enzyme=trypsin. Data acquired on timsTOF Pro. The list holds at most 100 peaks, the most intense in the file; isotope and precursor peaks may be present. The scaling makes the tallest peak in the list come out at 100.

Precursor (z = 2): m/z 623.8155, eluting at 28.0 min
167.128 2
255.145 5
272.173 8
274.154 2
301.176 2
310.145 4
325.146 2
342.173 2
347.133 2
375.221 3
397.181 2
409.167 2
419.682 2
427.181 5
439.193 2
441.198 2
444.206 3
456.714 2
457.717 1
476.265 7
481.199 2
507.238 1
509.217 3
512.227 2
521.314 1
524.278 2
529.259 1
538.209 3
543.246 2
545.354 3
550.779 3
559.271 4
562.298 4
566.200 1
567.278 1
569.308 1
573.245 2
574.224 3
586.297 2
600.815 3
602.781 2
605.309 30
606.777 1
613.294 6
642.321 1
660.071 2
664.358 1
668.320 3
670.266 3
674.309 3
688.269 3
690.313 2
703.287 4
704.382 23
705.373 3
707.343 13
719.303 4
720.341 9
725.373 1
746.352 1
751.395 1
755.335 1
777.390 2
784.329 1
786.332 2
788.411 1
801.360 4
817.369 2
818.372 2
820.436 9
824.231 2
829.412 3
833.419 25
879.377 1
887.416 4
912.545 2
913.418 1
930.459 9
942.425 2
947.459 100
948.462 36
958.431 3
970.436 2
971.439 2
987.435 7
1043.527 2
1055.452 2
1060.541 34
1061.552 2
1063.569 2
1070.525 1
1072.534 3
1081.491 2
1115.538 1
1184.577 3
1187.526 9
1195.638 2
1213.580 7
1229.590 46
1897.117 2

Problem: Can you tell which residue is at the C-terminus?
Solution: Lysine (K).

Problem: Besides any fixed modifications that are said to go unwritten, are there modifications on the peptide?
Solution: No.

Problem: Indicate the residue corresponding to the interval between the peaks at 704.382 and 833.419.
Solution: That is a gap of 129.037, so it matches glutamate (E) (residue mass 129.043).

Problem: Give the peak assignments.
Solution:
  375.221 y3
  476.265 y4
  605.309 y5
  704.382 y6
  833.419 y7
  947.459 y8
  1060.541 y9
  543.246 b4
  642.321 b5
  987.435 b8
  1043.527 y9-NH3
  397.181 b3-NH3
  272.173 a2
  948.462 y8 13C
  1061.552 y9 13C

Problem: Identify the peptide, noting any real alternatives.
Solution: WLNEVETDIK
Confidence: very strong, 99%

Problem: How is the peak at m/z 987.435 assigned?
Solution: Ion b8 is the peak at m/z 987.435: the first 8 residues (WLNEVETD), charge 1+.